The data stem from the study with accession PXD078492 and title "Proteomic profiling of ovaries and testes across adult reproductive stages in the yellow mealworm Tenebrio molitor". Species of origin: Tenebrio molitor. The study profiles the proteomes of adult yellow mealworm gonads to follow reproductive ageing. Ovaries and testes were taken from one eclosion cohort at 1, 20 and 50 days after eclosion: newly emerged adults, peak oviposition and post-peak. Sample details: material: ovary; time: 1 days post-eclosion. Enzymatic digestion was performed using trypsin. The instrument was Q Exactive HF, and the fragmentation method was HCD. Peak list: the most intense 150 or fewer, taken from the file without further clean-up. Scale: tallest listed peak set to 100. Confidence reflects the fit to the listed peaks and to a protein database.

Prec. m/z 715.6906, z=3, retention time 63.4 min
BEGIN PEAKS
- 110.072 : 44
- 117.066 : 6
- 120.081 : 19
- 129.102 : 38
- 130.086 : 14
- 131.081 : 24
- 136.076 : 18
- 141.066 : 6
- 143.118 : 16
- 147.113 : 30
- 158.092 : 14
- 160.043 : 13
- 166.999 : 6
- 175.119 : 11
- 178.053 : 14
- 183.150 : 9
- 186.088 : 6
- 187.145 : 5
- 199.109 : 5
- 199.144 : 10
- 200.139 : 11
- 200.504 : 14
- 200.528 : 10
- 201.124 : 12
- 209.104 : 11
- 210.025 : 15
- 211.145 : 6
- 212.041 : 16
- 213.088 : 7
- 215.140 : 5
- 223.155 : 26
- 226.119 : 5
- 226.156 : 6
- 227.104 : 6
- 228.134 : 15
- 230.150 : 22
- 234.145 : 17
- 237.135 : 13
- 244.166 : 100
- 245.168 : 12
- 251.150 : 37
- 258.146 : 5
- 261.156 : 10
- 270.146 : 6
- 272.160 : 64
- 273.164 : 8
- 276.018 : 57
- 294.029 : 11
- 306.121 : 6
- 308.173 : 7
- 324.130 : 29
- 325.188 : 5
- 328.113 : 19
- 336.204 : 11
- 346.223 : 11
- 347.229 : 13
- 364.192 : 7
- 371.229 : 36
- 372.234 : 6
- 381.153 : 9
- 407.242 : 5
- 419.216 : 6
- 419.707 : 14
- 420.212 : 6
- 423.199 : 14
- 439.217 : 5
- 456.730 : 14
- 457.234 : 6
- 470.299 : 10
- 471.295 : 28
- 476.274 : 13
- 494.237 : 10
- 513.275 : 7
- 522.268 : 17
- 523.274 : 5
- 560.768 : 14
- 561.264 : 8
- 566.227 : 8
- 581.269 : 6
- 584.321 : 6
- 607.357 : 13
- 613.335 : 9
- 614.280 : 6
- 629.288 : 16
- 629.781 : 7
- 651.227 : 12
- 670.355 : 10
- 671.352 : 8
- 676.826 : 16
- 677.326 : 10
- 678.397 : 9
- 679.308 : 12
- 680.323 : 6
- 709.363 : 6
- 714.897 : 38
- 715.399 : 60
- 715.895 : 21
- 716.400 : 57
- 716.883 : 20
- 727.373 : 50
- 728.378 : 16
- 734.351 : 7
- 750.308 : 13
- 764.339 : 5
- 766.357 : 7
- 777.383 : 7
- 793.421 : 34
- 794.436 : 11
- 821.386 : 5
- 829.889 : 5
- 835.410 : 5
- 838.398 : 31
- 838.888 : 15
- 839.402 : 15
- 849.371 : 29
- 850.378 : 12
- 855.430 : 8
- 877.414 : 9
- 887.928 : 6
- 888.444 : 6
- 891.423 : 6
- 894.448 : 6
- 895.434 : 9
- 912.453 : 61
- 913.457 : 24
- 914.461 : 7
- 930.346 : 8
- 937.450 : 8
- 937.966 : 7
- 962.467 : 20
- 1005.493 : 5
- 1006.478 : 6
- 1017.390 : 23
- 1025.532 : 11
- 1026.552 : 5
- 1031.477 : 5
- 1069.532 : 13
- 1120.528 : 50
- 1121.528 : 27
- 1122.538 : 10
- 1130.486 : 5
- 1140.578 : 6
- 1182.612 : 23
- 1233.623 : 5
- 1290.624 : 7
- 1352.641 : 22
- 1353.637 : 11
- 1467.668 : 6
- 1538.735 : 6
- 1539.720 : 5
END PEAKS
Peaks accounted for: 110.07 imm(H), 129.10 y(1)-H2O, 130.09 y(1)-NH3, 131.08 a(1), 147.11 y(1), 158.09 int(GQ-CO), 186.09 int(GQ), 199.14 int(VV), 201.12 int(LS), 209.10 int(HA), 213.09 int(DP), 234.15 y(2), 237.14 int(VH), 244.17 a(2), 245.17 a(2) iso1, 272.16 b(2), 273.16 b(2) iso1, 308.17 int(VHA), 324.13 int(HAD), 328.11 int(DPD), 336.20 int(VVH), 347.23 y(3), 364.19 y(7)++, 371.23 b(3), 372.23 b(3) iso1, 381.15 int(GGHE), 407.24 int(VVHA), 419.22 y(8)-H2O++, 419.71 y(8)-NH3++, 420.21 y(8)-NH3++ iso1, 423.20 int(VHAD), 456.73 y(9)++, 457.23 y(9)++ iso1, 470.30 b(4), 476.27 y(4), 513.28 y(10)++, 560.77 b(10)++, 561.26 b(10)++ iso1, 607.36 b(5), 613.34 y(5), 670.36 y(6), 671.35 y(6) iso1, 676.83 y(13)++, 677.33 y(13)++ iso1, 678.40 b(6), 709.36 y(7)-H2O, 727.37 y(7), 728.38 y(7) iso1, 734.35 y(14)++, 793.42 b(7), 835.41 b(16)++, 838.40 y(16)++, 855.43 y(8), 887.93 y(17)++, 891.42 b(17)-NH3++, 894.45 y(9)-H2O, 895.43 y(9)-NH3, 912.45 y(9), 913.46 y(9) iso1, 914.46 y(9) iso2, 937.45 y(18)++, 1005.49 b(9), 1025.53 y(10), 1120.53 b(10), 1121.53 b(10) iso1, 1122.54 b(10) iso2, 1140.58 y(11), 1233.62 b(11), 1290.62 b(12), 1352.64 y(13), 1353.64 y(13) iso1, 1467.67 y(14), 1538.74 y(15)
Match: [Carbamidomethyl]-TLVVHADPDDLGQGGHELSK
Confidence in the match: 0.60